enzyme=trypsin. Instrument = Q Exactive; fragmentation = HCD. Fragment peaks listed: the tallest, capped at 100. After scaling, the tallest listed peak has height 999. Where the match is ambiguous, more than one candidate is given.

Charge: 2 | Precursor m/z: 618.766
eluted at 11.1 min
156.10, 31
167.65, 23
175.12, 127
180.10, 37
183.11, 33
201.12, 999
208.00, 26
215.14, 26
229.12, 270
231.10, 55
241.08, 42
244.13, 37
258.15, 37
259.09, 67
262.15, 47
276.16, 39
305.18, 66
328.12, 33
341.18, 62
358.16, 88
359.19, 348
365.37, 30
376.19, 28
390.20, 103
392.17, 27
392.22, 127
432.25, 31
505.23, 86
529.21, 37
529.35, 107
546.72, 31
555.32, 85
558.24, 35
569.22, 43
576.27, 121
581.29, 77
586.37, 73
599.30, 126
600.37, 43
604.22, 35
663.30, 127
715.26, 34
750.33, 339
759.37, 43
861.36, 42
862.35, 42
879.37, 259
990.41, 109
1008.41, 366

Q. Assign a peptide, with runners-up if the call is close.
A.
#1 DIEESSADNEK - almost certain

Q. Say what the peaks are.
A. 201.12: a2; 229.12: b2; 231.10: EE-CO internal; 241.08: EE-H2O internal; 258.15: y2-H2O; 259.09: EE internal; 276.16: y2; 358.16: b3; 390.20: y3; 505.23: y4; 576.27: y5; 663.30: y6; 750.33: y7; 861.36: y8-H2O; 862.35: y8-NH3; 879.37: y8; 990.41: y9-H2O; 1008.41: y9

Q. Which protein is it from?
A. Endoplasmin homolog (LOC104238753, A0A1U7XKW4, Nicotiana sylvestris), residues 500 to 510 (not unique: other genes encoding it, 1).

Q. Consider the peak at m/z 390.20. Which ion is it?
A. m/z 390.20 is identified as y3, representing the last 3 residues (NEK), charge 1+.